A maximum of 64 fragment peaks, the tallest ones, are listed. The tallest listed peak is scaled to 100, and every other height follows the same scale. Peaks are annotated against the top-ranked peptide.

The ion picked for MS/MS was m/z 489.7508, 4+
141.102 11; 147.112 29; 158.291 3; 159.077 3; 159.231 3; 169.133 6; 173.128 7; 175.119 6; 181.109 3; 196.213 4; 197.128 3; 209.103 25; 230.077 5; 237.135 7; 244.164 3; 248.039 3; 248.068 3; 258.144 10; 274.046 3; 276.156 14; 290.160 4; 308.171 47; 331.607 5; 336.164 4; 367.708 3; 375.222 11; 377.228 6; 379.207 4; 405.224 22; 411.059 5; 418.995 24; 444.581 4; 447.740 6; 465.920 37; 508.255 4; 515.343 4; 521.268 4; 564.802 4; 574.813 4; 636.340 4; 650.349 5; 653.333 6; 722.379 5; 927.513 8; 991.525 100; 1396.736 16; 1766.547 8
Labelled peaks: 147.112: y1, 276.156: y2, 375.222: y3, 574.813: y9++, 308.171: b3, 379.207: b4, 508.255: b5, 653.333: b12++, 258.144: y2-H2O, 290.160: b3-H2O
Best match: AVHAEEGNLRVEFEVEK 0.98
Calculated monoisotopic mass: 1954.9749 Da
Cleavages seen: 8 of 16
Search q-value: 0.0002
Precursor neutral mass: 1954.974 Da
Residues the ladder does not order: A1-H3, E6-N8, L9-E12, F13-E14

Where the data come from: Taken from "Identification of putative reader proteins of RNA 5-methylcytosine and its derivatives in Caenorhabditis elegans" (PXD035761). The sample material stems from Caenorhabditis elegans. Recorded for this sample: material: whole worm lysate, RNA bait pulldown; time: gravid adult; medium: NGM plates with E. coli HB101. Proteolysis was carried out with trypsin. MS/MS acquired on Q Exactive. Fragment m/z values are singly charged equivalents where a charge could be assigned, and as recorded otherwise.